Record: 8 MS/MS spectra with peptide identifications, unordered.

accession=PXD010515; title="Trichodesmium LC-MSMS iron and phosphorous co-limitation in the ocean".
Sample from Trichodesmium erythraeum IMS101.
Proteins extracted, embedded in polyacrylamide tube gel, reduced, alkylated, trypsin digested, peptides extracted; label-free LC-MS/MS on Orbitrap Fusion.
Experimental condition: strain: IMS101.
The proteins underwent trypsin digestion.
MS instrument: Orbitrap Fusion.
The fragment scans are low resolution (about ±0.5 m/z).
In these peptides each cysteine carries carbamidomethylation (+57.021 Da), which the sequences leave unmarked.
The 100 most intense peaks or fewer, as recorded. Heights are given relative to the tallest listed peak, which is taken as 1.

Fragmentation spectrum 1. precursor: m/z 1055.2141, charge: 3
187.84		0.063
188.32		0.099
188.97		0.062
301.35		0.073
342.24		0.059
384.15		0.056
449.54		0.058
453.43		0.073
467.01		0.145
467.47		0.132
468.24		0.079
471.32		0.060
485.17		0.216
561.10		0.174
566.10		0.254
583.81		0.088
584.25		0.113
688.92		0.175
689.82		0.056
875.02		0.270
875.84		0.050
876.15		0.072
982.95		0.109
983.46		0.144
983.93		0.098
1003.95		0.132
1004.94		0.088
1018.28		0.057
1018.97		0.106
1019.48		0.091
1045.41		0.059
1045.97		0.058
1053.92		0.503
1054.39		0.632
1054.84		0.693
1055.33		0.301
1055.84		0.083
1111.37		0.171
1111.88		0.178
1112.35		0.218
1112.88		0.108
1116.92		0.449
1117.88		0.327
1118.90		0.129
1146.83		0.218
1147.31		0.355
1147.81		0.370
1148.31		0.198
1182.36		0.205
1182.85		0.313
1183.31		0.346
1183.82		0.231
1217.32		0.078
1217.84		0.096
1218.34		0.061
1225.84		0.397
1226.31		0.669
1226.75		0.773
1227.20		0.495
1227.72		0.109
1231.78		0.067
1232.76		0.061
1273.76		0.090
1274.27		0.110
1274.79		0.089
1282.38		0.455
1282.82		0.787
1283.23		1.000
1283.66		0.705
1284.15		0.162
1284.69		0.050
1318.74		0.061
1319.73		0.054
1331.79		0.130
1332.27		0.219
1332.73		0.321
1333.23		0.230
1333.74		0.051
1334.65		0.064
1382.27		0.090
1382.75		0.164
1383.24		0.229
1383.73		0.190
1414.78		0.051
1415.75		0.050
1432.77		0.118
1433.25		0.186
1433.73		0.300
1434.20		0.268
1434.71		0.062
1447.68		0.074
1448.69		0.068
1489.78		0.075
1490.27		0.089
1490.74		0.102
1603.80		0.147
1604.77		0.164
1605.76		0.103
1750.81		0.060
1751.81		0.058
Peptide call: SVITTVISAADAAGRFPSTSDLESVQGSIQR (confident)
Backbone bonds with an ion: 14 of 30
Assigned peaks: 1116.92 y10; 1231.78 y11; 1318.74 y12; 1603.80 y15; 1750.81 y16; 982.95 y18++; 1018.28 y19++; 1111.37 y21++; 1146.83 y22++; 1182.36 y23++; 1225.84 y24++; 1282.38 y25++; 1382.27 y27++; 1432.77 y28++; 1117.88 y10 iso1; 1232.76 y11 iso1; 1319.73 y12 iso1; 1604.77 y15 iso1; 1751.81 y16 iso1

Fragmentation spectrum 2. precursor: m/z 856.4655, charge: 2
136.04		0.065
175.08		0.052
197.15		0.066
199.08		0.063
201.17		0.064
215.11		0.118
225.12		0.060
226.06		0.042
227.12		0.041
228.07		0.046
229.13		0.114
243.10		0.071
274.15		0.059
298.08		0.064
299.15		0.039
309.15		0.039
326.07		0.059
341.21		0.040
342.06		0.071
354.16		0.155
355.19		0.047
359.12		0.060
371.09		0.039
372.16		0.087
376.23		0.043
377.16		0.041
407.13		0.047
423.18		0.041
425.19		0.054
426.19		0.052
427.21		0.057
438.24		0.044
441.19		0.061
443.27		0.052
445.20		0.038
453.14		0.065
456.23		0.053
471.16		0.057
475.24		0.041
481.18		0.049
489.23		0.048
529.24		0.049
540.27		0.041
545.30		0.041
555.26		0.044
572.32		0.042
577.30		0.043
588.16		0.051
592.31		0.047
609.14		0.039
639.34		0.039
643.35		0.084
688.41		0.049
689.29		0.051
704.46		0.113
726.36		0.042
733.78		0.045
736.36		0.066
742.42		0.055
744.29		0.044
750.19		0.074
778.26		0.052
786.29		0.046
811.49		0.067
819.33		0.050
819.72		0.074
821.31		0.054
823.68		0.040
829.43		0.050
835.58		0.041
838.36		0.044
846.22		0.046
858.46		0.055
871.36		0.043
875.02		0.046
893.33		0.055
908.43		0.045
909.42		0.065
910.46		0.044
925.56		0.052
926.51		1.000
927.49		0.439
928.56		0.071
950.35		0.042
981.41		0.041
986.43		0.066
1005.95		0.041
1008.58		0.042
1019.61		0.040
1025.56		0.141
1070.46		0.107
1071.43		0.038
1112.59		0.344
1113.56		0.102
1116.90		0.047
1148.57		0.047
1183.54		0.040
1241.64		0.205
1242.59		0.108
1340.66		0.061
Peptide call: ELEVESVPLNLLNSR (confident)
Backbone bonds with an ion: 10 of 14
Assigned peaks: 175.08 y1; 376.23 y3; 489.23 y4; 829.43 y7; 926.51 y8; 1025.56 y9; 1112.59 y10; 1241.64 y11; 1340.66 y12; 243.10 b2; 372.16 b3; 471.16 b4; 786.29 b7; 359.12 y3-NH3; 811.49 y7-H2O; 1008.58 y9-NH3; 225.12 b2-H2O; 354.16 b3-H2O; 453.14 b4-H2O; 215.11 a2; 443.27 a4; 572.32 a5; 355.19 b3-H2O iso1; 927.49 y8 iso1; 1113.56 y10 iso1; 1242.59 y11 iso1

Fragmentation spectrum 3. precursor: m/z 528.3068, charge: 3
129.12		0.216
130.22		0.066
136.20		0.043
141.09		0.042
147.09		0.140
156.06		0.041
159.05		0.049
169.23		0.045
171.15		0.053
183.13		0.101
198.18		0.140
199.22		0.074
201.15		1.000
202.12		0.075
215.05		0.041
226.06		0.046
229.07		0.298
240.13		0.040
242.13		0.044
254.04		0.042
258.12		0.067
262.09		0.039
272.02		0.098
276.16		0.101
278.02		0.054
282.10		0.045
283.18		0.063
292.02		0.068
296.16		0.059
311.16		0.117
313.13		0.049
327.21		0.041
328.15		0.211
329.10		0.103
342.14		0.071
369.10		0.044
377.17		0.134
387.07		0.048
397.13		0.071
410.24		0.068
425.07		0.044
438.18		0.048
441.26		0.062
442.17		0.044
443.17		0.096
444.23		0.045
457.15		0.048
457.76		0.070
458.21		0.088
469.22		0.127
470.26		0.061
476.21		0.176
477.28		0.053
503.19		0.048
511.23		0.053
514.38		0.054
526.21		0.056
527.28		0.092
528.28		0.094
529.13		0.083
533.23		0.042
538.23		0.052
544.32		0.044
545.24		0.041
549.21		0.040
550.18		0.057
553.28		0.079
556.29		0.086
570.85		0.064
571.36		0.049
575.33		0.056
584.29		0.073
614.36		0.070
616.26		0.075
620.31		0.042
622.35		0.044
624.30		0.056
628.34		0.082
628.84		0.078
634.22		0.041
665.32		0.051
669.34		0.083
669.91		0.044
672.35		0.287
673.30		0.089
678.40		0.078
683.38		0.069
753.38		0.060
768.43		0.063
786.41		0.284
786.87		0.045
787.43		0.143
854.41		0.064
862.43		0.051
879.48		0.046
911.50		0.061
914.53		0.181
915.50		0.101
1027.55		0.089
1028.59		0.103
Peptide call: DLVDIIKNPVVTEK (confident)
Backbone bonds with an ion: 12 of 13
Assigned peaks: 147.09 y1; 276.16 y2; 377.17 y3; 476.21 y4; 575.33 y5; 672.35 y6; 786.41 y7; 914.53 y8; 457.76 y8++; 1027.55 y9; 514.38 y9++; 570.85 y10++; 628.34 y11++; 229.07 b2; 328.15 b3; 443.17 b4; 556.29 b5; 669.34 b6; 911.50 b8; 129.12 y1-H2O; 258.12 y2-H2O; 538.23 b5-H2O; 201.15 a2; 477.28 y4 iso1; 673.30 y6 iso1; 915.50 y8 iso1

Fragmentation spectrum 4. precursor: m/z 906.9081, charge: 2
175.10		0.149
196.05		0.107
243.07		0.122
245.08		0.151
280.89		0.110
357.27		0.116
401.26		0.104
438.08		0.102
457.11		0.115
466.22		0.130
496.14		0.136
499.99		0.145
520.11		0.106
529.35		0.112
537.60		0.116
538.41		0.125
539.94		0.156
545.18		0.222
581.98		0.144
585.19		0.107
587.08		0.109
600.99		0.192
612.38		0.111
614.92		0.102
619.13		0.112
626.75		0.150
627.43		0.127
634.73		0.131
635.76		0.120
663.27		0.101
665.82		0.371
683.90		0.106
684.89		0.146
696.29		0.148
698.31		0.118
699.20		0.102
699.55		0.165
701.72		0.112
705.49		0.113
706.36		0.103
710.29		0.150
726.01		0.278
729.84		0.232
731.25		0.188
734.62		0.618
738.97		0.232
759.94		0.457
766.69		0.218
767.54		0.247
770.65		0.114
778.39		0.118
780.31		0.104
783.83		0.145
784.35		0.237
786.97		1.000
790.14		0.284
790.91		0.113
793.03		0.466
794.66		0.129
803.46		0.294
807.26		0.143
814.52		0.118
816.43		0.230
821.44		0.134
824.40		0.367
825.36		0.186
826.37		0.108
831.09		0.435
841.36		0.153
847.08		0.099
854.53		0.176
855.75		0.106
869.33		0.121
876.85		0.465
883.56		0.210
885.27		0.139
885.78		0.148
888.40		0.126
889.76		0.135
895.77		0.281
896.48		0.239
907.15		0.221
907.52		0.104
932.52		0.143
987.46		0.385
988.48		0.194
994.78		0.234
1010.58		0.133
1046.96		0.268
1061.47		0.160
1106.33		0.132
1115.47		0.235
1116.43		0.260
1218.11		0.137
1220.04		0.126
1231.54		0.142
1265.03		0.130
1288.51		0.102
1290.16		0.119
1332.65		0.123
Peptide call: YGENPHQYATWYQR (fairly confident)
Backbone bonds with an ion: 5 of 13
Assigned peaks: 175.10 y1; 466.22 y3; 824.40 y6; 987.46 y7; 1115.47 y8; 698.31 b6; 825.36 y6 iso1; 988.48 y7 iso1

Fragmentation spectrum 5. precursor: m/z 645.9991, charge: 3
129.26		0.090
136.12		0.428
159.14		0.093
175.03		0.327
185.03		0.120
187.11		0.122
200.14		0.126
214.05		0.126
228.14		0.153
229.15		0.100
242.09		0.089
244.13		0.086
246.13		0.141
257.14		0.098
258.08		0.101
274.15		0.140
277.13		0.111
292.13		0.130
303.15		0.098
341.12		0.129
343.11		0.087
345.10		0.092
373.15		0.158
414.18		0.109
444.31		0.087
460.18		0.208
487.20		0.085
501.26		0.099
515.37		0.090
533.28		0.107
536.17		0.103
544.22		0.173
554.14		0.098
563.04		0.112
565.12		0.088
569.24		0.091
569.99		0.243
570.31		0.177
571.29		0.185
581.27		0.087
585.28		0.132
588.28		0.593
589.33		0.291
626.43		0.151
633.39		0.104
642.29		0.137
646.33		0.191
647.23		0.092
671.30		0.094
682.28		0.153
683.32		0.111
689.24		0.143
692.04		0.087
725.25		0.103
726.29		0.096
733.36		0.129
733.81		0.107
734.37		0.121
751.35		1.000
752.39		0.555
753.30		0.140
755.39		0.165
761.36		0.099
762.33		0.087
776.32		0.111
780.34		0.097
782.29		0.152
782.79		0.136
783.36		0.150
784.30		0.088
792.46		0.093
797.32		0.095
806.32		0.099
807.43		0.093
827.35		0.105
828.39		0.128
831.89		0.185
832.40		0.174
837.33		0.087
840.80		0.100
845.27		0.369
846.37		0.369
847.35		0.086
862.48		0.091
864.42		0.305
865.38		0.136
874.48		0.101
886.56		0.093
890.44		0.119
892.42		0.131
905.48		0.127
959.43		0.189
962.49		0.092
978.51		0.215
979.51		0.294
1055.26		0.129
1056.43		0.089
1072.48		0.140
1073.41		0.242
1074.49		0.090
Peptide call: KYDSSTYLNIYQSVVR (confident)
Backbone bonds with an ion: 12 of 15
Assigned peaks: 175.03 y1; 274.15 y2; 373.15 y3; 460.18 y4; 588.28 y5; 751.35 y6; 864.42 y7; 978.51 y8; 292.13 b2; 581.27 b5; 682.28 b6; 845.27 b7; 1072.48 b9; 782.29 b13++; 831.89 b14++; 257.14 y2-NH3; 570.31 y5-H2O; 571.29 y5-NH3; 733.36 y6-H2O; 136.12 immonium Y; 589.33 y5 iso1; 752.39 y6 iso1; 865.38 y7 iso1

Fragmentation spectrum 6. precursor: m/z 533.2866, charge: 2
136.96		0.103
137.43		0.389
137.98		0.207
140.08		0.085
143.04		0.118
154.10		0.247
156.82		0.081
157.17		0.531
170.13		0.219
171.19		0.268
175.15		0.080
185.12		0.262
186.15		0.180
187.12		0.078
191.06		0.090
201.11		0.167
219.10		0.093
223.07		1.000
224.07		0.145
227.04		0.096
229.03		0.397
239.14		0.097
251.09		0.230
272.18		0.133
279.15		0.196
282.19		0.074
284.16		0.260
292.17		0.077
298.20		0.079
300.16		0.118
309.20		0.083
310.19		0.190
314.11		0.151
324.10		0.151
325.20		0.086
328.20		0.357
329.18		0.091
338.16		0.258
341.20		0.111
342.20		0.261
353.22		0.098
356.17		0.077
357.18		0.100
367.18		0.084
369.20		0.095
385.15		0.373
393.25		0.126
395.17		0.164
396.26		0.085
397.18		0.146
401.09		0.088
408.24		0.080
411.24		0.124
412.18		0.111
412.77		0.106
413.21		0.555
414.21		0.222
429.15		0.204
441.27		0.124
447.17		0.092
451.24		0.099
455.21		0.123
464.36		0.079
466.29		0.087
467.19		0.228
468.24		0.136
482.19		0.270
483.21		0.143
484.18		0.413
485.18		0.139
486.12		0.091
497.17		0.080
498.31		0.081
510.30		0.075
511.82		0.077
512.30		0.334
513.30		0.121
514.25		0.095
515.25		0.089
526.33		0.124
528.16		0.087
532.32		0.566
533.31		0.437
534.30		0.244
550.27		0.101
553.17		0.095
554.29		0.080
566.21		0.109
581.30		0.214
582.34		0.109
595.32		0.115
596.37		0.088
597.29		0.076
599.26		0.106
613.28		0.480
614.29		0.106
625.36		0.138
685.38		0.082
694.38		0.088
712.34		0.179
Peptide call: ALVEVLSMFG (confident)
Backbone bonds with an ion: 7 of 9
Assigned peaks: 223.07 y2; 185.12 b2; 284.16 b3; 413.21 b4; 512.30 b5; 625.36 b6; 712.34 b7; 395.17 b4-H2O; 694.38 b7-H2O; 157.17 a2; 513.30 b5 iso1

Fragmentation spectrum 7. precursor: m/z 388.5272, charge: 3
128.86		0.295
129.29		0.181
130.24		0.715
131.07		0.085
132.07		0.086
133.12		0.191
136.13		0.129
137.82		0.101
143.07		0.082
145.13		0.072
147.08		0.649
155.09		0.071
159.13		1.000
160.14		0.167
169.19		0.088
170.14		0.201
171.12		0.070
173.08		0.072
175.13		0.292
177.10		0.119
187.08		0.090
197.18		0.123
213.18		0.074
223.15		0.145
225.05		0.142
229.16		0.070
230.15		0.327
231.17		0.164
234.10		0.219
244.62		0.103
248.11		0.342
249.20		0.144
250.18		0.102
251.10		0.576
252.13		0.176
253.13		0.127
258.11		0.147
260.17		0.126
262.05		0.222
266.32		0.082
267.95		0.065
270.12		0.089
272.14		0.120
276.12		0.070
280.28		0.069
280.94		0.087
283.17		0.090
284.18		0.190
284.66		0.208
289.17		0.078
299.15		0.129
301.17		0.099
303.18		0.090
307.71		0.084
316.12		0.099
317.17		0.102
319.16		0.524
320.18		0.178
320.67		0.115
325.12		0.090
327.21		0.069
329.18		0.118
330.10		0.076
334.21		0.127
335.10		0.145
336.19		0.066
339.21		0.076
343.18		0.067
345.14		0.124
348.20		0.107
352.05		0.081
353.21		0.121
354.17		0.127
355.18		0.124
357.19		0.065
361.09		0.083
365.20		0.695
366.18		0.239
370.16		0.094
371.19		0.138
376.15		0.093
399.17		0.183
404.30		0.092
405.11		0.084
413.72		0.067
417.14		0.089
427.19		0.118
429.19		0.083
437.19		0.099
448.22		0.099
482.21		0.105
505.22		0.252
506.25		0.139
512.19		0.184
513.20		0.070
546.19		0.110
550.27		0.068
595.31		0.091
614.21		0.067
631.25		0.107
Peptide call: IHNM(ox)FWATK (confident)
Backbone bonds with an ion: 7 of 8
Assigned peaks: 147.08 y1; 248.11 y2; 319.16 y3; 505.22 y4; 251.10 b2; 365.20 b3; 512.19 b4; 230.15 y2-H2O; 301.17 y3-H2O; 223.15 a2; 159.13 immonium W; 366.18 b3 iso1; 513.20 b4 iso1

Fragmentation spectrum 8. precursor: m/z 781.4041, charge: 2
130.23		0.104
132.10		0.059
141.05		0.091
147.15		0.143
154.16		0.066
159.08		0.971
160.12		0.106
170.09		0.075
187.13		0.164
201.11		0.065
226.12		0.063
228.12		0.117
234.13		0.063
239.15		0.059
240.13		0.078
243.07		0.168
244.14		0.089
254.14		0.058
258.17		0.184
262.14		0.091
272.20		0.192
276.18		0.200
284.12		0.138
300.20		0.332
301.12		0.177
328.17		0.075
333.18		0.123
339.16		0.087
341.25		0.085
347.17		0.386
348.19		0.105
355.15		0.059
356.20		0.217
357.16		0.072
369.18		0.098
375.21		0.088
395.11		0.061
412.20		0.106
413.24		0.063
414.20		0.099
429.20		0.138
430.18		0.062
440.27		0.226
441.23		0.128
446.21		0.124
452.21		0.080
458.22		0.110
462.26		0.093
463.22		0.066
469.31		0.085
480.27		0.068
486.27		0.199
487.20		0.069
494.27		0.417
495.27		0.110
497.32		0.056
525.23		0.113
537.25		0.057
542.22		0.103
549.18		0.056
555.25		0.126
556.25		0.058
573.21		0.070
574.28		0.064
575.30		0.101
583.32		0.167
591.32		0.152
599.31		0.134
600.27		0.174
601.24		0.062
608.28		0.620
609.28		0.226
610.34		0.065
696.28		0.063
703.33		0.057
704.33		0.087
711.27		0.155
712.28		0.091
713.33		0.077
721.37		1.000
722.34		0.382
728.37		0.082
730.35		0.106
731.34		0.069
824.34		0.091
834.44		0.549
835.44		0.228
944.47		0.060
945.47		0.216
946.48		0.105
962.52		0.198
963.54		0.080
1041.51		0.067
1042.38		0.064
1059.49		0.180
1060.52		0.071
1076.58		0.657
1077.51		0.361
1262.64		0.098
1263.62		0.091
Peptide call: ADLWNQILNFAEK (confident)
Backbone bonds with an ion: 11 of 12
Assigned peaks: 147.15 y1; 276.18 y2; 347.17 y3; 494.27 y4; 608.28 y5; 721.37 y6; 834.44 y7; 962.52 y8; 1076.58 y9; 1262.64 y10; 187.13 b2; 300.20 b3; 486.27 b4; 600.27 b5; 728.37 b6; 258.17 y2-H2O; 703.33 y6-H2O; 704.33 y6-NH3; 944.47 y8-H2O; 945.47 y8-NH3; 1059.49 y9-NH3; 583.32 b5-NH3; 711.27 b6-NH3; 824.34 b7-NH3; 272.20 a3; 458.22 a4; 487.20 b4 iso1; 495.27 y4 iso1; 601.24 b5 iso1; 609.28 y5 iso1; 712.28 b6-NH3 iso1; 722.34 y6 iso1; 835.44 y7 iso1; 946.48 y8-NH3 iso1; 963.54 y8 iso1; 1060.52 y9-NH3 iso1; 1077.51 y9 iso1; 1263.62 y10 iso1